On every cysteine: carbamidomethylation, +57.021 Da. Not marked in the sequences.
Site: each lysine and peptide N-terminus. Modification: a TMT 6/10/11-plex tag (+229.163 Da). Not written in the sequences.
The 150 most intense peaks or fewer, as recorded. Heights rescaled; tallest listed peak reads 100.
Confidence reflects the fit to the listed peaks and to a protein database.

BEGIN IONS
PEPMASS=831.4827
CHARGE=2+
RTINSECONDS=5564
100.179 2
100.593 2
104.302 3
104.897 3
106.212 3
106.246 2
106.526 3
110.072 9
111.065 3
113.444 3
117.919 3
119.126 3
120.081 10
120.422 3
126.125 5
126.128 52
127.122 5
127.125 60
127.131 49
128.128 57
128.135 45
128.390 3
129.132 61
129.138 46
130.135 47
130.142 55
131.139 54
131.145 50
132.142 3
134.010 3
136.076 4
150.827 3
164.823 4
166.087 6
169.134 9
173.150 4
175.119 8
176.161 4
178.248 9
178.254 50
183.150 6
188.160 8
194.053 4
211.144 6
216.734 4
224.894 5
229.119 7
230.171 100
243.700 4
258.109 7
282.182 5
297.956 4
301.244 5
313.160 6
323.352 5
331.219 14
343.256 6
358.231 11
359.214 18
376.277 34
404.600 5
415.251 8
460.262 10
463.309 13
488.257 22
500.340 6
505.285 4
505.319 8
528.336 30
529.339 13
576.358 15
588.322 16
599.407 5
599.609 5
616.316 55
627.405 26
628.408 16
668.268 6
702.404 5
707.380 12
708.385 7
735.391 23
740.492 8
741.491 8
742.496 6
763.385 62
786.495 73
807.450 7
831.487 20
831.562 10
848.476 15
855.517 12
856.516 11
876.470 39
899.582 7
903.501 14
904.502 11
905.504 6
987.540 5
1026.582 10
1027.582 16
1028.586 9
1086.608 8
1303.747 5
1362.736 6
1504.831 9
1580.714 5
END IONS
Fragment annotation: 376.277 y1+ +K, 505.319 y2+ +E, 576.358 y3+ +A, 786.495 y5+ +PL, 899.582 y6+ +I, 1303.747 y9+ +EQF, 359.214 b1+ +E, 488.257 b2+ +E, 616.316 b3+ +Q, 763.385 b4+ +F, 876.470 b5+ +I, 1086.608 b7+ +PL, 331.219 a1+, 460.262 a2+, 588.322 a3+, 735.391 a4+, 848.476 a5+, 831.487 prec++, 183.150 int. IP-CO, 211.144 int. IP, 258.109 int. EQ, 282.182 int. PLA, 120.081 imm. F, 230.171 tag ion, 126.125 reporter ion, 126.128 reporter ion, 127.122 reporter ion, 127.125 reporter ion, 127.131 reporter ion, 128.128 reporter ion, 128.135 reporter ion, 129.132 reporter ion, 129.138 reporter ion, 130.135 reporter ion, 130.142 reporter ion, 131.139 reporter ion, 131.145 reporter ion, 132.142 reporter ion isotope
ID: EEQFIPLAEK
Estimated probability: 0.99
Formula: C71[13C]8H126N14[15N]2O22 | Calculated monoisotopic mass: 1660.9442 Da | Bonds covered: 8 of 9 | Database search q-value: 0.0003 | From protein: DUF445 domain-containing protein (Dhaf_4525, B8FWM8) | Taxon: Desulfitobacterium hafniense | Measured neutral mass: 1660.951 Da | Residues the ladder does not order: P6-L7

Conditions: The biological material was derived from Desulfitobacterium hafniense DCB-2. The sample: strain: DCB-2; material: cells; extract: OFF-Gel peptide fraction; fraction: 01. Protease used: trypsin. Fragment spectra were generated by HCD and measured on Orbitrap Fusion Lumos.